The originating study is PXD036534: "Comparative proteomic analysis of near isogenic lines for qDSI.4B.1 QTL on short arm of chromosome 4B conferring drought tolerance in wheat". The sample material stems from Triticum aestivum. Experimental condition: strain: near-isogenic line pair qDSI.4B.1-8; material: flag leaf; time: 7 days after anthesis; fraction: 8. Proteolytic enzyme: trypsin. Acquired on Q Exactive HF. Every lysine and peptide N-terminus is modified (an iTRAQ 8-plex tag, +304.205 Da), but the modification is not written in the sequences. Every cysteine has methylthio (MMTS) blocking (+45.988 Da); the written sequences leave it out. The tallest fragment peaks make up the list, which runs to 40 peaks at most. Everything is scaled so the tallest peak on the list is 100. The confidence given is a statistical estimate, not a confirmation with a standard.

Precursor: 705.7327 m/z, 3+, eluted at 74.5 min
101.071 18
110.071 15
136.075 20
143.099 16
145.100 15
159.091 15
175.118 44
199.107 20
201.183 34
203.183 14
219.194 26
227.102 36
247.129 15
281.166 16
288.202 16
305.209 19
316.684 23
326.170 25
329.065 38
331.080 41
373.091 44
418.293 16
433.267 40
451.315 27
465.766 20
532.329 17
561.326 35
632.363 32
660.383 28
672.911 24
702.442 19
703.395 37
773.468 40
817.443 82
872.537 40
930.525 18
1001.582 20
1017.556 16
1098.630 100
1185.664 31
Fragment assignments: 175.118 is y1; 288.202 is y2; 532.329 is y4; 660.383 is y5; 773.468 is y6; 872.537 is y7; 1001.582 is y8; 1098.630 is y9; 1185.664 is y10; 433.267 is b1; 561.326 is b2; 632.363 is b3; 703.395 is b4; 817.443 is b5; 930.525 is b6; 1017.556 is b7; 199.107 is internal PE-CO; 227.102 is internal PE; 326.170 is internal PEV; 101.071 is imm(Q); 305.209 is whole tag
Proposed peptides: {"QQAANISPEVIQMLLR": "99%"}
PTMs: only the fixed ones | Monoisotopic mass: 2114.1825 Da | Mass error: -2.9 ppm | Matched intensity: 62% | Measured neutral mass: 2114.176 Da